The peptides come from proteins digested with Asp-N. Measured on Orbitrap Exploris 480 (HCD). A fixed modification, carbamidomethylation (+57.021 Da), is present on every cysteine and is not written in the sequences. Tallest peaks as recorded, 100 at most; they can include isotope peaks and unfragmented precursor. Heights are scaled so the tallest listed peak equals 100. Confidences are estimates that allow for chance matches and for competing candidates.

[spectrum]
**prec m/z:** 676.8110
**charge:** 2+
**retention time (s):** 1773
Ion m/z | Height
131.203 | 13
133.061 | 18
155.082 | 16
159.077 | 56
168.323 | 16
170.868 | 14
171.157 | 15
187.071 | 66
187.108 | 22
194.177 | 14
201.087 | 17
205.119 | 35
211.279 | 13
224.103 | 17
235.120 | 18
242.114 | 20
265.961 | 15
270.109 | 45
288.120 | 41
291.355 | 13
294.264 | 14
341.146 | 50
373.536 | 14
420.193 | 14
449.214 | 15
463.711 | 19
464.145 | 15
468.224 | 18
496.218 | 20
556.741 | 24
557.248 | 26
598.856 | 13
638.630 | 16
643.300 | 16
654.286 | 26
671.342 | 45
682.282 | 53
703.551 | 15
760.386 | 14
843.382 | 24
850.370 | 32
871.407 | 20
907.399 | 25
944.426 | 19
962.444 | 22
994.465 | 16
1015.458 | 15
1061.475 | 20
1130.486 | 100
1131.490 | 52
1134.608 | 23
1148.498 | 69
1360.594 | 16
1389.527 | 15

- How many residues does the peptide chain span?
  Residue count: 15.

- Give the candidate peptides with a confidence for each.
  DATAEGHPAGPGSVS (secure, 99%)

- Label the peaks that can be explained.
  155.082 [internal GP]; 159.077 [a2]; 187.071 [b2]; 187.108 [y2-H2O]; 201.087 [internal AE]; 205.119 [y2]; 224.103 [internal PGS-H2O]; 235.120 [internal HP]; 242.114 [internal PGS]; 270.109 [b3-H2O]; 288.120 [b3]; 341.146 [b4-H2O]; 654.286 [a7]; 671.342 [y8]; 682.282 [b7]; 850.370 [b9]; 907.399 [b10]; 994.465 [y11]; 1061.475 [b12]; 1130.486 [b13-H2O]; 1131.490 [b13-H2O isotope]; 1148.498 [b13]

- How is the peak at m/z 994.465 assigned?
  m/z 994.465 is y11: the last 11 residues (EGHPAGPGSVS), charge 1+.

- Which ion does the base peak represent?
  Ion b13-H2O is the peak at m/z 1130.486: the first 13 residues (DATAEGHPAGPGS), charge 1+ after loss of water.

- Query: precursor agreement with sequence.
  Referenced to the computed m/z of 676.8075, the error is +5.2 ppm.

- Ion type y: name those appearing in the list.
  y2, y8 and y11.